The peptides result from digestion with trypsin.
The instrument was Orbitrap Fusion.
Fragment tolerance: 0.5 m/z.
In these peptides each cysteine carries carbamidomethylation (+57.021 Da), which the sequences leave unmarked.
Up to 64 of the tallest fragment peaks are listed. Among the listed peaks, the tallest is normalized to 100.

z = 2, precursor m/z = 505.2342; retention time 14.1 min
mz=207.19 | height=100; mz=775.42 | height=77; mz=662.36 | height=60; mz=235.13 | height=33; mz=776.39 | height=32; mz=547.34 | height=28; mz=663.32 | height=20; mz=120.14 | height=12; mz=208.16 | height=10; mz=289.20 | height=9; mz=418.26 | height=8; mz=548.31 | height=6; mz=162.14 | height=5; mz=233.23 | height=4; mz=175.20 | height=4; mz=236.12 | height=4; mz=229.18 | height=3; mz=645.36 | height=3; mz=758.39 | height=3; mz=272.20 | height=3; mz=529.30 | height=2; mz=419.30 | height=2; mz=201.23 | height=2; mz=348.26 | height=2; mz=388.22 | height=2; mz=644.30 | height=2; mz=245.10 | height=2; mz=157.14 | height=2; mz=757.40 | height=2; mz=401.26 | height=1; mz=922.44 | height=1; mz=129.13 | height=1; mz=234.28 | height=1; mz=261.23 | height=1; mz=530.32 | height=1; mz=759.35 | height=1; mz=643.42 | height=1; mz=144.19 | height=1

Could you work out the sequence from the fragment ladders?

The neutral mass is 1008.454 Da for the 2+ precursor at m/z 505.2342.

The y series goes from the C-terminus, and its starting value is water plus a proton (19.018):
y1 175.20: +156.18 = R
y2 289.20: +114.00 = N
y3 418.26: +129.06 = E
y4 547.34: +129.08 = E
y5 662.36: +115.02 = D
y6 775.42: +113.06 = L/I
The whole peptide (MH+) lies 234.04 above the last y ion, matching a gap, perhaps A + Y, or F + S, or H + P, or M(+15.99) + S

b series, N-terminal residue first, counted from a proton (1.007):
b2 235.13: +234.12 = a gap, perhaps A + Y, or F + S, or H + P, or M(+15.99) + S
b3 348.26: +113.13 = L/I

Combined: [gap 234.12]LDEENR. These steps give only the mass of each gap. Any L could be I.

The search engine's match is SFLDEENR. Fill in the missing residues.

The gap of 234.12 is SF, calculated 234.100.
Calculated mass 1008.451 Da; observed 1008.454 Da.

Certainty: almost certain
Peak labels:
a2	207.19
y6	775.42
y5	662.36
b2	235.13
y6 isotope	776.39
y4	547.34
y5 isotope	663.32
imm. F	120.14
y2	289.20
y3	418.26
y4 isotope	548.31
y1	175.20
y5-NH3	645.36
y6-NH3	758.39
y2-NH3	272.20
y4-H2O	529.30
y3 isotope	419.30
b3	348.26
y6-NH3 isotope	759.35